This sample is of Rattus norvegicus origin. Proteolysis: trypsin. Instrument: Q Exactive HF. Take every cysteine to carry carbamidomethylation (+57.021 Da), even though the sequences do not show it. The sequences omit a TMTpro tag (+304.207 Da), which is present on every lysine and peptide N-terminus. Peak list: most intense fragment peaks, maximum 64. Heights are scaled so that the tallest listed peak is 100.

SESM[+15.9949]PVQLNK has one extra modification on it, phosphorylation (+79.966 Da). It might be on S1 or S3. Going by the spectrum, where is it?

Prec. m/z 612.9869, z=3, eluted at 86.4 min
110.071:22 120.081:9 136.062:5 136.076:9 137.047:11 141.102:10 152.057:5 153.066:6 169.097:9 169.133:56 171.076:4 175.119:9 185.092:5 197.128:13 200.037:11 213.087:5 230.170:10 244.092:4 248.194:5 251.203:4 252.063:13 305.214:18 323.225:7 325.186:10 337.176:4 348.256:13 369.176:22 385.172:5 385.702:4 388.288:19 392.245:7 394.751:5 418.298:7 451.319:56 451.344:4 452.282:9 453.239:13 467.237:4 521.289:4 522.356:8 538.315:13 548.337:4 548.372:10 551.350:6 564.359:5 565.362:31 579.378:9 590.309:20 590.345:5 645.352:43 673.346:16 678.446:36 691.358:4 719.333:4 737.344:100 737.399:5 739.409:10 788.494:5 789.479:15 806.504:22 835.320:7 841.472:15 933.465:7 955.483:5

b1 at 392.245 and b2 at 521.289 will fit S3 but will not fit S1. The position is S3, as in SES[+79.9663]M[+15.9949]PVQLNK.

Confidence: secure
Fragment ions: 305.21 intact tag, 325.19 int PVQ, 392.25 b1, 451.32 y1, 521.29 b2, 548.34 y2-NH3, 565.36 y2, 590.31 b3-H3PO4, 678.45 y3, 737.34 b4-H3PO4, 788.49 y4-H2O, 789.48 y4-NH3, 806.50 y4, 835.32 b4, 933.47 b6-H3PO4